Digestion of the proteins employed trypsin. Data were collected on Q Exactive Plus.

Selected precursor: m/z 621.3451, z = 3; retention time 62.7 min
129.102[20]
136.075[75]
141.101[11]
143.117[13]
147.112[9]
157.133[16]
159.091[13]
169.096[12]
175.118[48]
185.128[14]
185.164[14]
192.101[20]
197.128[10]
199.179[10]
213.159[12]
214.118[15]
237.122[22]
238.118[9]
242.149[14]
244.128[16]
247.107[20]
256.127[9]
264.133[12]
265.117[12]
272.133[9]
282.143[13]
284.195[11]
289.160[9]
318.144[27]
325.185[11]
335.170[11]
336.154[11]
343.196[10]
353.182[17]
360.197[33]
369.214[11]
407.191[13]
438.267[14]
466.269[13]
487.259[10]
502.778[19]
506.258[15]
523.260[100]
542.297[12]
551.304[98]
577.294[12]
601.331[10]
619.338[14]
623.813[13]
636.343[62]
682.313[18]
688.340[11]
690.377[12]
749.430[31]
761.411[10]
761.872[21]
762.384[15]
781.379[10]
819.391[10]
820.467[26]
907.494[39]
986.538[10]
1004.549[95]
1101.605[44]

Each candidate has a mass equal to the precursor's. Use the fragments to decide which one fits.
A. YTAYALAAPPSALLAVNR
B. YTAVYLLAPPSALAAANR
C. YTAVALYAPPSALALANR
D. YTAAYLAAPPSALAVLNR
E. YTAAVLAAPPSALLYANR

(E)
Matched fragment ions of the b and y series: 4 for A, 5 for B, 7 for C, 5 for D and 19 for E.

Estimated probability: 0.99
Fragment assignments: y4 = 523.260, y10^2 = 551.304, y9 = 1004.549, immonium Y = 136.075, y5 = 636.343, y1 = 175.118, y10 = 1101.605, y8 = 907.494, y3 = 360.197, y6 = 749.430, b3-H2O = 318.144, y7 = 820.467, a2 = 237.122, b2-H2O = 247.107, y9^2 = 502.778, internal APPS = 353.182, internal TAA = 244.128, internal LA-CO = 157.133, b5 = 506.258, internal VL-CO = 185.164, internal LA = 185.128, b6 = 619.338, internal AAV = 242.149, b4 = 407.191, internal PPS = 282.143, b2 = 265.117, internal VL = 213.159, internal AP = 169.096, y10-H2O^2 = 542.297, internal PPS-H2O = 264.133, b7 = 690.377, b3 = 336.154, internal AVL = 284.195, internal PSAL = 369.214, internal AP-CO = 141.101, internal TAAV = 343.196, y9-H2O = 986.538, b8 = 761.411, b6-H2O = 601.331, internal PSA = 256.127, internal PSA-H2O = 238.118, y2-NH3 = 272.133, y2 = 289.160